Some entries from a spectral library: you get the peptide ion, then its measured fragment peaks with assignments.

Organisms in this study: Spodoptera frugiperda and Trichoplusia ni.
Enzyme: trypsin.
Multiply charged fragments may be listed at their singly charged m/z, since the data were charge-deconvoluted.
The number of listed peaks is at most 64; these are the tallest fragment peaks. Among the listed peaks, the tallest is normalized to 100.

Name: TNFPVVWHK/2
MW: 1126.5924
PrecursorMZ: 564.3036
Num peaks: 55
120.081 13 immonium F
121.763 2
129.066 4
129.102 4 y_1-H2O
130.086 2 y_1-NH3
131.070 3
133.075 3
133.086 67
134.005 2
136.076 2
143.117 2
147.112 3 y_1
147.389 4
147.397 6
169.133 2 internal-PV-CO
171.076 3
172.073 3
175.120 3
177.112 25
178.236 6
188.103 4 a_2
197.128 3 internal-PV
199.071 4 b_2-NH3
216.098 86 b_2
221.140 3
226.120 4
234.123 4
266.160 5 y_2-H2O
284.173 19 y_2
288.204 4
296.199 4 internal-PVV
317.645 3
318.147 8
324.144 10 internal-WH
363.165 6 b_3
456.762 4 y_7 2+
470.250 18 y_3
476.000 5
511.319 3
547.332 11
555.790 3 precursor-NH3 2+
569.317 15 y_4
574.078 3
589.296 4
599.491 3
619.336 13 internal-PVVWH
668.391 13 y_5
671.354 4
681.375 3
692.374 5
765.441 100 y_6
801.453 4
881.474 3
902.468 3
912.515 29 y_7
Estimated confidence: 99%

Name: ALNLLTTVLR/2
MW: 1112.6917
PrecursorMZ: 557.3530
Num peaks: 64
110.072 5
120.081 21
129.102 5
130.086 3
136.076 4
147.113 4
155.118 3
157.134 86 a_2
158.092 5 y_1-NH3
175.119 36 y_1
183.113 8 internal-TV-H2O
183.149 3
185.129 46 b_2
199.181 21 internal-LL-CO
200.139 35 internal-LN-CO
201.123 4 internal-TV
211.107 2
213.160 3 internal-VL
215.139 4 internal-LT
225.196 6
227.175 11 internal-LL
228.134 25 internal-LN
235.107 7
243.134 4
245.076 2
253.191 7
263.103 5
271.177 14 a_3
284.160 5
288.203 8 y_2
296.197 5
298.104 6
299.172 63 b_3
312.155 4
324.190 5
340.151 4
341.218 14 internal-LNL
365.182 5
367.234 7
370.247 3 y_3-NH3
383.193 15
384.260 8 a_4
387.270 7 y_3
397.246 4
409.282 5
412.257 9 b_4
480.319 7
482.270 4
488.319 21 y_4
499.299 17
545.342 6
571.352 3 y_5-H2O
572.343 3 y_5-NH3
589.367 99 y_5
612.384 4
684.438 9 y_6-H2O
702.450 100 y_6
759.451 9
815.535 36 y_7
825.519 6
888.494 15
911.572 3 y_8-H2O
912.554 10 y_8-NH3
929.578 61 y_8
Estimated confidence: 99%

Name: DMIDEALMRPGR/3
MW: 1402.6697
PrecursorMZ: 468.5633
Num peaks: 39
120.081 3
129.102 3
136.076 9
171.077 23
172.114 1
175.119 3 y_1
178.211 6
179.036 1
199.468 1
217.137 2 internal-MI-CO
219.057 2
219.080 27 a_2
221.130 4
229.119 2 internal-ID
230.077 3
245.077 2 internal-DE
245.130 2 internal-MI
247.074 10 b_2
265.119 2
312.168 2 y_3-NH3
316.114 5 internal-DEA
329.193 5 y_3
338.892 2
375.236 5
429.202 2
440.087 1
502.942 2
561.312 5
599.309 6 y_5-NH3
671.352 6
706.433 8
708.390 6
765.409 2
800.457 13 y_7
929.499 37 y_8
1001.497 2
1044.527 67 y_9
1044.992 2
1157.611 100 y_10
Estimated confidence: 99%

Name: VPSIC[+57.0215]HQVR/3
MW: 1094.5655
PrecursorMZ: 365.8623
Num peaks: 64
110.072 34 immonium H
116.071 4
120.081 17
129.066 6
129.102 23
130.086 13
133.043 12 immonium C(cam)
136.076 3
141.102 5
147.113 13
157.097 17 internal-PS-CO
158.092 4 y_1-NH3
167.081 9 internal-PS-H2O
169.134 16 a_2
173.129 42 internal-SI-CO
175.119 22 y_1
185.092 20 internal-PS
186.124 5
197.129 3 b_2
201.123 5 internal-SI
204.134 16
209.104 4
225.099 3
226.120 3
233.132 12
272.172 4
274.187 11 y_2
275.171 17
280.166 5
282.174 3
284.136 12
284.171 3
298.097 6 internal-C[+57.0215]H
341.165 4
361.157 3 internal-SIC[+57.0215]
374.240 8
382.183 15
385.219 6 y_3-NH3
403.249 3
426.156 4 internal-C[+57.0215]HQ
441.225 4 y_7-H2O 2+
473.254 5
504.265 3
525.227 3 internal-C[+57.0215]HQV
539.305 48 y_4
564.326 14
572.329 5
592.319 11
625.319 4
677.410 4
682.309 17 y_5-NH3
699.335 100 y_5
704.421 9
705.407 7
721.398 3
723.323 4 internal-PSIC[+57.0215]HQ
740.347 4
803.486 23
812.419 29 y_6
882.430 6 y_7-NH3
899.451 72 y_7
909.437 7
979.477 4 y_8-NH3
996.505 38 y_8
Estimated confidence: 99%

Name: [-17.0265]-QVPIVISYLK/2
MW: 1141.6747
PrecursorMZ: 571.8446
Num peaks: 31
120.081 4
129.102 4 y_1-H2O
130.086 3 y_1-NH3
144.359 3
147.113 19 y_1
150.814 3
183.113 4 a_2
183.149 47 internal-PI-CO
197.128 5 internal-VP
211.144 25 internal-PI
248.181 4
260.199 5 y_2
260.761 4
298.964 4
308.160 23 b_3
343.235 18
344.238 25
346.175 5
393.247 7 a_4
414.266 12
421.243 19 b_4
428.177 5
510.289 30 y_4
574.083 5
623.375 40 y_5
722.444 100 y_6
789.345 7
835.524 29 y_7
918.375 5
932.581 41 y_8
932.595 7
Estimated confidence: 99%

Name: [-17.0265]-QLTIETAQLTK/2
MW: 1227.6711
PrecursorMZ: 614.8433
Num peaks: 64
120.081 27
129.102 8 y_1-H2O
130.086 5 y_1-NH3
136.076 6
147.113 14 y_1
178.238 2
183.113 8
187.144 21
197.128 4 a_2
200.140 12
215.139 11
225.124 2 b_2
228.134 19
231.113 33
233.165 26
243.135 7
248.161 10 y_2
249.123 35
259.108 22
262.140 28
276.134 12
301.150 5 internal-TAQ
308.161 7 b_3-H2O
313.222 4
326.170 21 b_3
332.160 14
341.219 28
350.171 7
361.244 9 y_3
363.190 5
375.225 25
387.167 67
393.250 17
405.178 9
411.261 10 a_4
412.256 35
415.221 4 internal-IETA
421.246 11 b_4-H2O
430.195 4 internal-ETAQ
439.253 7 b_4
474.292 11
476.272 6
486.234 7
489.302 5 y_4
493.265 6
543.276 4
559.286 4
560.344 12 y_5
561.327 41
578.281 4
661.389 43 y_6
722.375 3 b_7-H2O
724.388 90
772.421 27 y_7-H2O
790.431 100 y_7
823.456 55
903.512 15 y_8
933.506 15
934.488 21
951.518 27
968.530 50
1167.591 6
1210.599 6
1227.622 27
Estimated confidence: 99%